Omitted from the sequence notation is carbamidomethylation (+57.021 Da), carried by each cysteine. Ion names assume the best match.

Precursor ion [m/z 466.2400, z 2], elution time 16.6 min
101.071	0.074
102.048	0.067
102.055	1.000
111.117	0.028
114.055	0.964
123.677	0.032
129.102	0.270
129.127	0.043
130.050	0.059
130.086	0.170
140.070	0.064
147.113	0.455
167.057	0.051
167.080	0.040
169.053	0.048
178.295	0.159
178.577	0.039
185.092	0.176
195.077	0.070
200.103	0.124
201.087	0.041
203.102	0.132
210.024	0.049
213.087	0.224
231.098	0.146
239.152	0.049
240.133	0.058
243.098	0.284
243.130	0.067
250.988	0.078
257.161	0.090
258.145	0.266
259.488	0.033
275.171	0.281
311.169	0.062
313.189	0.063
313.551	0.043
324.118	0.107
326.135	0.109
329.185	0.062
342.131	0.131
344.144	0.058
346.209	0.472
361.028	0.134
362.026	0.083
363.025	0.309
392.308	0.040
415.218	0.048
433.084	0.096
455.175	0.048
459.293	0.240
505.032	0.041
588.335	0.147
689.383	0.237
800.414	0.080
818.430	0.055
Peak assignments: 101.071 [imm(Q)]; 102.055 [imm(E)]; 114.055 [b1]; 129.102 [y1-H2O]; 130.086 [y1-NH3]; 147.113 [y1]; 200.103 [int AQ]; 203.102 [int ET-CO]; 213.087 [int ET-H2O]; 231.098 [int ET]; 243.098 [b2]; 257.161 [y2-H2O]; 258.145 [y2-NH3]; 275.171 [y2]; 313.189 [int LAQ]; 326.135 [b3-H2O]; 329.185 [y3-NH3]; 344.144 [b3]; 346.209 [y3]; 415.218 [int TELA]; 455.175 [b4-H2O]; 459.293 [y4]; 588.335 [y5]; 689.383 [y6]; 800.414 [y7-H2O]; 818.430 [y7]
Leading candidate: [Acetyl]-AETELAQK (confident, 99%)
Calculated mass: 930.4658 Da; Neutral mass: 930.465 Da; Order not fixed by the main ion series: none

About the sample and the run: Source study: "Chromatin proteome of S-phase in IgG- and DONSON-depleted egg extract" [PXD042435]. Origin (species): Xenopus laevis. Sample conditions: material: egg extract replicating chromatin; fraction: band 10. Peptides were produced with trypsin as the protease. Instrument used: Orbitrap Fusion Lumos.